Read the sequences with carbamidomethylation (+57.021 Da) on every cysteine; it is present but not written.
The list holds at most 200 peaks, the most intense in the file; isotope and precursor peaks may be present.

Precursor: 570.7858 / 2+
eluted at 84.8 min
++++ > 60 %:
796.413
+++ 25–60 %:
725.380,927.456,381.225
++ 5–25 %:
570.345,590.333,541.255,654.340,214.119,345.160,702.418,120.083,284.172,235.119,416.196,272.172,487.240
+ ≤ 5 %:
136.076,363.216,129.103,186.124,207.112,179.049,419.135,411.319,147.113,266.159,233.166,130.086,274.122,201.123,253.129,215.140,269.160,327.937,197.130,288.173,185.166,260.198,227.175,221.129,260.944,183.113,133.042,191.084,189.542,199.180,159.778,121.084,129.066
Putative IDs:
  (+43.01)-GLMAALCPHK, very likely, 90%
Modifications: carbamylation on the N-terminus
Monoisotopic mass: 1139.5580 Da
Mass error: -0.8 ppm
Bonds covered: 8 of 9
Source protein: Monocyte differentiation antigen CD14 (CD14, P08571)
Observed mass: 1139.557 Da
Residues the ladder does not order: G1-L2
Assignments:
y7	796.41
y6	725.38
y8	927.46
y3	381.23
y4	541.26
y5	654.34
b2	214.12
b3	345.16
y2	284.17
internal PH	235.12
b4	416.20
b5	487.24
y3-H2O	363.22
y1-H2O	129.10
a2	186.12
y1	147.11
y2-H2O	266.16
y1-NH3	130.09
internal LC	274.12
imm(C(cam))	133.04

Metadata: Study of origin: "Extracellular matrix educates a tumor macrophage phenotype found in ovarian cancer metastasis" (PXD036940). Organism: Homo sapiens. Sample details: clinical group: ovarian cancer metastasis; extract: ECM enrichment, urea solubilization, trypsin digest. Digestion of the proteins employed trypsin. The spectra were recorded on Q Exactive.